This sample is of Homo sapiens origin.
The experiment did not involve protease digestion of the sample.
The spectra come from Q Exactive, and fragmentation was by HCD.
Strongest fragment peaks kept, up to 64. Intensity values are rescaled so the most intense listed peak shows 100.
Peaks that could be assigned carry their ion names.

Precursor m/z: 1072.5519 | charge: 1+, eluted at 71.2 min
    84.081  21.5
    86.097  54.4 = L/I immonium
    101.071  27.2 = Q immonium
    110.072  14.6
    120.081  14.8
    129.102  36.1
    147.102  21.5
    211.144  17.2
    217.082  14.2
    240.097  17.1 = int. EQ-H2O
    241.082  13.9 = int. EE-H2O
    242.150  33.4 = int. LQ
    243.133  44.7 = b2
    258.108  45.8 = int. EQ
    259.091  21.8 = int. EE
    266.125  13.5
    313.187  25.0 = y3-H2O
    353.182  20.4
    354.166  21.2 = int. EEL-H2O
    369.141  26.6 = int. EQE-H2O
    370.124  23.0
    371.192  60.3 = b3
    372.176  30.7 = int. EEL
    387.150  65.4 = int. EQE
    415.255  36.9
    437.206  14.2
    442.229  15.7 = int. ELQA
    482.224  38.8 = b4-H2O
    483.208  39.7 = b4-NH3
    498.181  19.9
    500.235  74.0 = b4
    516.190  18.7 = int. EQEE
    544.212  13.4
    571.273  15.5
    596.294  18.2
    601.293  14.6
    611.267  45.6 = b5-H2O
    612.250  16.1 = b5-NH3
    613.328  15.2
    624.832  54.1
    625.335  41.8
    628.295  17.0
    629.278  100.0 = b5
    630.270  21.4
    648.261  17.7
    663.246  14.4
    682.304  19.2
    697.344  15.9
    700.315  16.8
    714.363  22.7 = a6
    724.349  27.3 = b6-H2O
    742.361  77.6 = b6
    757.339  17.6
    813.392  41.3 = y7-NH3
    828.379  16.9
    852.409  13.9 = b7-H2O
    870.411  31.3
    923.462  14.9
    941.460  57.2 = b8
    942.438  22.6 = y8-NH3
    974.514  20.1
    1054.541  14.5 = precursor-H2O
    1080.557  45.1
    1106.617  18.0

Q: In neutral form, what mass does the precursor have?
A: Evaluating 1 × (m/z − 1.00728) gives 1071.545 Da.

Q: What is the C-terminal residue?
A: Leucine or isoleucine [L/I].

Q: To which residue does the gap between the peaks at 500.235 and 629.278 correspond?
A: The gap is 129.043, which matches glutamate (E), residue mass 129.043.

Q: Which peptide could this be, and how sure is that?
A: LEQEELQAL
Confidence: high
Could also be: QEELEALQL, very low

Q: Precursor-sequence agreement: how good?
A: A theoretical m/z of 1072.5521 puts the error at -0.2 ppm.